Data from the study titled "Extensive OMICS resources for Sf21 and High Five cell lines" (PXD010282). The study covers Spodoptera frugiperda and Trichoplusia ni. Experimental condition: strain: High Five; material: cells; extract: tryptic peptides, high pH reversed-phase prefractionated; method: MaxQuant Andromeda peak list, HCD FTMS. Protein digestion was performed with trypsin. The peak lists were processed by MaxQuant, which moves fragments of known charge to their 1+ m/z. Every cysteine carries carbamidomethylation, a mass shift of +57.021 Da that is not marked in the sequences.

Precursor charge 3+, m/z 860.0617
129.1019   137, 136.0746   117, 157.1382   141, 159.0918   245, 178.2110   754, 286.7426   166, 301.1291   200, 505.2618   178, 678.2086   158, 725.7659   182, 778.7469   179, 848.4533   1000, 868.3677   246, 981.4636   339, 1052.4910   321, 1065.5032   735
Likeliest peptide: EVSHAEGSALAQM[Oxidation]WGCPFVEASAK
Certainty: 90%
Monoisotopic mass: 2577.1628 Da; Intensity explained: 58%; Backbone bonds with an ion: 5 of 23; Protein match: small monomeric GTPase (LOC113496469, A0A7E5VT42); Protein positions: 125-148; Protein's organism: Trichoplusia ni; Observed mass: 2577.163 Da; Stretches of unproven order: E1-L10, Q12-W14, G15-C16, P17-V19, E20-K24
Labelled peaks: 848.4533 -> y8 | 1065.5032 -> y10 | 981.4636 -> b10 | 1052.4910 -> b11 | 159.0918 -> Imm-W | 505.2618 -> y5 | 129.1019 -> y1-H2O